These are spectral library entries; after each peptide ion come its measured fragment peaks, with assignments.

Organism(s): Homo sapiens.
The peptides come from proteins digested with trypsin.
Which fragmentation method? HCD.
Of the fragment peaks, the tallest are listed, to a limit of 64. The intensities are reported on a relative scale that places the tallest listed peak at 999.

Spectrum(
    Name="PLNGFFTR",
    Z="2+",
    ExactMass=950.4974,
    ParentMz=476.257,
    peak_list=[(110.072, 54), (115.087, 13), (120.081, 62, "immonium F"), (136.076, 24), (157.134, 12), (158.093, 13, "y1-NH3"), (159.113, 31), (173.129, 19), (175.119, 60, "y1"), (183.149, 705, "a2"), (185.165, 22), (201.124, 13), (211.144, 236, "b2"), (211.987, 10), (211.992, 47), (228.134, 13, "int(LN)"), (239.095, 13), (276.167, 21, "y2"), (319.140, 14, "int(NGF)"), (325.187, 71, "b3"), (406.209, 16, "y3-NH3"), (423.235, 63, "y3"), (454.204, 11), (467.742, 50, "parent-NH3^2"), (493.840, 20), (501.282, 14), (536.801, 18), (537.300, 24), (557.833, 12), (558.334, 15), (570.303, 40, "y4"), (627.326, 220, "y5"), (723.359, 14, "y6-H2O"), (724.342, 61, "y6-NH3"), (741.369, 999, "y6"), (752.336, 35), (752.891, 19), (760.434, 14), (767.384, 20), (837.427, 38, "y7-NH3"), (854.453, 414, "y7"), (864.440, 12), (865.421, 37), (899.479, 10)]
)
Confidence: 0.99

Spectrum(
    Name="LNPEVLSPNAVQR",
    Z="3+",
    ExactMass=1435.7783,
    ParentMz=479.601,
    peak_list=[(105.607, 135), (110.856, 138), (120.081, 155), (121.739, 136), (144.508, 136), (149.581, 146), (161.557, 143), (176.505, 144), (182.816, 141), (183.113, 332), (199.108, 174, "int(PE-CO)"), (212.103, 174, "int(NP)"), (227.104, 786, "int(PE)"), (228.135, 555, "b2"), (240.984, 154), (246.350, 151), (265.760, 154), (303.179, 332, "y2"), (319.419, 146), (326.169, 709), (342.692, 761, "y6^2"), (402.249, 340, "y3"), (454.231, 175, "b4"), (473.287, 382, "y4"), (504.723, 181), (516.256, 193), (553.303, 245, "b5"), (587.330, 638, "y5"), (596.337, 421, "y11-H2O^2"), (598.299, 326), (650.536, 170), (684.382, 999, "y6"), (730.464, 169), (756.686, 194), (771.406, 724, "y7"), (884.513, 510, "y8"), (984.318, 178), (1334.930, 185), (1387.570, 161)]
)
Confidence: 0.99